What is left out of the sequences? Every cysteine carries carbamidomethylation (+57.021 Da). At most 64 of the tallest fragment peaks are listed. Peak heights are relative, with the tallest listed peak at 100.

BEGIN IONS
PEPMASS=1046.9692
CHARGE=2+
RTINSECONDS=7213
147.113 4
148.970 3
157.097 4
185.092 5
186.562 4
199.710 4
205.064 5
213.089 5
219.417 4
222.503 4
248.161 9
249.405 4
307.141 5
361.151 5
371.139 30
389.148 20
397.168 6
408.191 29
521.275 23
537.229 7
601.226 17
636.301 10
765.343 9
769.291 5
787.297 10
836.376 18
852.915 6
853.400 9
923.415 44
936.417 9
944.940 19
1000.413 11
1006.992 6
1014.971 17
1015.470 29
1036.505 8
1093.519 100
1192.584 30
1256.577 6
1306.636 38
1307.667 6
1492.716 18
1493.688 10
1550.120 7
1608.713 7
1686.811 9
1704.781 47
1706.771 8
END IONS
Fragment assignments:
147.11 → y1
248.16 → y2
408.19 → y3
521.28 → y4
636.30 → y5
765.34 → y6
836.38 → y7
923.42 → y8
1036.51 → y9
1093.52 → y10
1192.58 → y11
1306.64 → y12
1492.72 → y13
1704.78 → y15
944.94 → y17^2
205.06 → b2
389.15 → b4
601.23 → b6
787.30 → b7
1000.41 → b9
936.42 → y17-NH3^2
371.14 → b4-H2O
537.23 → b6-CH4SO
769.29 → b7-H2O
361.15 → a4
1014.97 → p-CH4SO^2
157.10 → internal VG
185.09 → internal PS
213.09 → internal PD
1015.47 → p-CH4SO^2+i
Leading candidate: M[Oxidation]GPSPDWNVGLSAEDLCTK
Probability: 99%
Also possible: none in contention
Modifications: oxidation on M1 | Molecular formula: C88H137N23O32S2 | Theoretical neutral mass: 2091.9241 Da | Precursor mass error: -0.1 ppm | Intensity explained: 84% | Cleavages seen: 15 of 18 | Protein match: Spondin-1 (SPON1, Q9HCB6) | Neutral mass: 2091.924 Da | Stretches of unproven order: M1-G2, P3-S4, P5-D6

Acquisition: Sample from Homo sapiens. Fragmentation method: HCD.